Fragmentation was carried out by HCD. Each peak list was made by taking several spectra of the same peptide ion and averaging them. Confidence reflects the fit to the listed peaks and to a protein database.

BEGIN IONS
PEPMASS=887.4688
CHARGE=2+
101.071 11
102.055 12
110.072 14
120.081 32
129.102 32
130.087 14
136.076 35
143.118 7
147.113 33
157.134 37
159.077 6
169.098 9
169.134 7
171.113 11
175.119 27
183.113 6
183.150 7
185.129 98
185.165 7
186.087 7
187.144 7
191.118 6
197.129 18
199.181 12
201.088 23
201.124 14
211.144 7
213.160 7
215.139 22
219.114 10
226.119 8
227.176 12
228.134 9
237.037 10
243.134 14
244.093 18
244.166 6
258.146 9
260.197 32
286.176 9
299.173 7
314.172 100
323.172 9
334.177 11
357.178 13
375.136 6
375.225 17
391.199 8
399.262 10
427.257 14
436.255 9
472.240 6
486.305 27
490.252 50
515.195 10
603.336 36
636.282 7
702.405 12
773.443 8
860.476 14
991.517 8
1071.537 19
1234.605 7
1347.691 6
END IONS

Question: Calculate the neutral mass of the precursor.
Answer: Mass (neutral) 1772.923 Da, computed as (m/z − 1.00728) × 2.

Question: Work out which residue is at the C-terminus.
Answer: Lysine, symbol K.

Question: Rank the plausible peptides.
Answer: LAEILDQMSAVLN[+0.9840]DLK, high, 99%

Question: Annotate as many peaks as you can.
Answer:
- 314.172: b3
- 185.129: b2
- 490.252: y4
- 157.134: a2
- 603.336: y5
- 147.113: y1
- 260.197: y2
- 129.102: y1-H2O
- 201.088: internal AE
- 215.139: internal EI-CO
- 244.093: internal DQ
- 375.225: y3
- 130.087: y1-NH3
- 243.134: internal EI
- 427.257: b4
- 860.476: y8
- 357.178: internal LDQ
- 227.176: internal IL
- 199.181: internal IL-CO
- 702.405: y6
- 102.055: imm E
- 171.113: internal AV
- 101.071: imm Q
- 399.262: a4
- 258.146: internal SAV
- 286.176: a3
- 991.517: y9
- 773.443: y7
- 213.160: internal VL
- 1234.605: y11
- 143.118: internal AV-CO
- 185.165: internal VL-CO
- 1347.691: y12
- 159.077: internal SA
- 472.240: y4-H2O
- 375.136: internal DQM